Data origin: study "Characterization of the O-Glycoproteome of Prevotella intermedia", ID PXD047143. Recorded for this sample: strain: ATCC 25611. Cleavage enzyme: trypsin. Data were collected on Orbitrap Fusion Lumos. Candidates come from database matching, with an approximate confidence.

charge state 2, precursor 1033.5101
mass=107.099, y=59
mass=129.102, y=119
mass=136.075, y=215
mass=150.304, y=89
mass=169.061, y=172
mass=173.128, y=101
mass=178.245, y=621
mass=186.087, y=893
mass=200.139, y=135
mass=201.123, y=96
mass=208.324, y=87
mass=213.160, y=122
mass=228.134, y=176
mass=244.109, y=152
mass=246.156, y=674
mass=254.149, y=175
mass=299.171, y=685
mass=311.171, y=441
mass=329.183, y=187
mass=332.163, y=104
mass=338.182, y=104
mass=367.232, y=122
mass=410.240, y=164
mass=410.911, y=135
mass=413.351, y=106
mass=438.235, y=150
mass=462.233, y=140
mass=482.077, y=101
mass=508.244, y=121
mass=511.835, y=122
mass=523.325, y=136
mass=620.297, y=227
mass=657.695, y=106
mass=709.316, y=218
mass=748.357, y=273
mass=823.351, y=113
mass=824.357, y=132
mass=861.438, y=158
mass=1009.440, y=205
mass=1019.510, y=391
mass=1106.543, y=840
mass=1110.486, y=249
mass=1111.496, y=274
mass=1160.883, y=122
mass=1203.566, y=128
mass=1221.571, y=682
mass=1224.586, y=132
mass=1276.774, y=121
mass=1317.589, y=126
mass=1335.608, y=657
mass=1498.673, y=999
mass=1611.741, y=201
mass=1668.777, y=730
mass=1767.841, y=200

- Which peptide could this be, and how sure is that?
  * GQLVGIYNN(+0.98)SGTLQSATDAR, almost certain, 98%

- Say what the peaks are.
  - 246.156: y2+
- 462.233: y4+
- 620.297: y6+
- 748.357: y7+
- 861.438: y8+
- 1019.510: y10+
- 1106.543: y11+
- 1221.571: y12+
- 1335.608: y13+
- 1498.673: y14+
- 1668.777: y16+
- 1767.841: y17+
- 186.087: b2+
- 299.171: b3+
- 1203.566: y12-H2O+
- 1317.589: y13-H2O+
- 169.061: b2-NH3+
- 438.235: b5-NH3+
- 213.160: internal LV
- 311.171: internal LQS-H2O
- 329.183: internal LQS
- 136.075: imm Y

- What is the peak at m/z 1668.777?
  The peak at m/z 1668.777 is assigned to y16+, which represents the last 16 residues (GIYNNSGTLQSATDAR), charge 1+.

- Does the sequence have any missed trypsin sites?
  None were missed.

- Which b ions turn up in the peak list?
  b2 and b3.